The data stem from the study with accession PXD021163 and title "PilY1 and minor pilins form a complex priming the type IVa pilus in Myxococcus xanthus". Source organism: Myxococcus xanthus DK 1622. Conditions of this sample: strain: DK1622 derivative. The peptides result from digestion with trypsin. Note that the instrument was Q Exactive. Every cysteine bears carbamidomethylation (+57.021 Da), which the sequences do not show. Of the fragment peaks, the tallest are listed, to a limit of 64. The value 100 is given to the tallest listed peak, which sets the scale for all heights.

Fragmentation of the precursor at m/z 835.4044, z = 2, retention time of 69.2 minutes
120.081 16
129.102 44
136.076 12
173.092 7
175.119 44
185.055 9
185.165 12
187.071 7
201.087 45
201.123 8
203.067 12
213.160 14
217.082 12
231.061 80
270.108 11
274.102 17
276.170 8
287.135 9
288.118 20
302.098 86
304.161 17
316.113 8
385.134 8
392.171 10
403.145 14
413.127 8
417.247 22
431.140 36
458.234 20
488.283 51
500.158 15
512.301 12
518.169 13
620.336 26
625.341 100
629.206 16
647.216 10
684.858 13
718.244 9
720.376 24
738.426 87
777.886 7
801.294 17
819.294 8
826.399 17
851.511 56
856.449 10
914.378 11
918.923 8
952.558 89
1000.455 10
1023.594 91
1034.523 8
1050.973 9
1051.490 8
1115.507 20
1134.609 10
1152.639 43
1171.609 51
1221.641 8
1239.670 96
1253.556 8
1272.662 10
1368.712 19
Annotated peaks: 173.092 (int. AT), 175.119 (y1), 187.071 (int. DA), 201.087 (int. AE), 203.067 (a2), 217.082 (int. ES), 231.061 (b2), 270.108 (int. AES-H2O), 274.102 (a3), 287.135 (y2-NH3), 288.118 (int. AES), 302.098 (b3), 304.161 (y2), 316.113 (int. DAE), 403.145 (a4), 413.127 (b4-H2O), 417.247 (y3), 431.140 (b4), 488.283 (y4), 500.158 (b5-H2O), 512.301 (y9++), 518.169 (b5), 620.336 (y11++), 625.341 (y5), 629.206 (b6-H2O), 647.216 (b6), 684.858 (y12++), 720.376 (y13++), 738.426 (y6), 777.886 (y14++), 801.294 (b8-H2O), 819.294 (b8), 826.399 (prec-H2O++), 851.511 (y7), 914.378 (b9-H2O), 952.558 (y8), 1023.594 (y9), 1152.639 (y10), 1239.670 (y11), 1253.556 (b12), 1368.712 (y12)
Matches:
#1 DDAESEATLLHALER, probability 99%
Modifications: none
Formula: C69H112N20O28
Monoisotopic mass: 1668.7955 Da
Backbone bonds with an ion: 14 of 14
Protein: Oxidoreductase, aldo/keto reductase family (MXAN_0303, Q1DFJ0)
Species: Myxococcus xanthus
Observed mass: 1668.794 Da
Residues whose order the peaks leave open: none